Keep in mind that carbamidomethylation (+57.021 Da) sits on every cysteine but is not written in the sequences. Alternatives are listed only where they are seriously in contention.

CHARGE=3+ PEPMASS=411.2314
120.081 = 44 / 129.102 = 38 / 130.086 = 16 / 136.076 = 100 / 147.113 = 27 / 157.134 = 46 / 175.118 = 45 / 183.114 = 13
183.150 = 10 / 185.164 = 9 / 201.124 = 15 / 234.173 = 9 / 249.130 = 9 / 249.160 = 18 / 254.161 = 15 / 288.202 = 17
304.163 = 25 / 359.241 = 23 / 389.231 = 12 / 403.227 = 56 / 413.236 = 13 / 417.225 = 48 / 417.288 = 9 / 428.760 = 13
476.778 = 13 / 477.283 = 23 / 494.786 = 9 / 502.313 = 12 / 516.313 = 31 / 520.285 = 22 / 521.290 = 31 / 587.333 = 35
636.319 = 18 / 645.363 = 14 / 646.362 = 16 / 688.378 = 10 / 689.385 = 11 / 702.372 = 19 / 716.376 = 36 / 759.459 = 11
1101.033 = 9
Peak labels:
| m/z | ion |
|---|---|
| 136.076 | immonium Y |
| 175.118 | y1+ |
| 254.161 | b2+ |
| 304.163 | y2+ |
| 389.231 | a3+ |
| 403.227 | y3+ |
| 417.225 | b3+ |
| 516.313 | y4+ |
| 520.285 | b9-H2O++ |
| 587.333 | b5+ |
| 645.363 | y5+ |
| 688.378 | a6+ |
| 702.372 | y6+ |
| 716.376 | b6+ |
Ranking:
#1 RPYLGEIVER (low, 50%)
#2 RPYLGELVER (low, 50%)
The I/L forms fit the peaks equally well.
Observed mass: 1230.672 Da

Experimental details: The proteins underwent trypsin digestion. What were the spectra measured on? Q Exactive HF.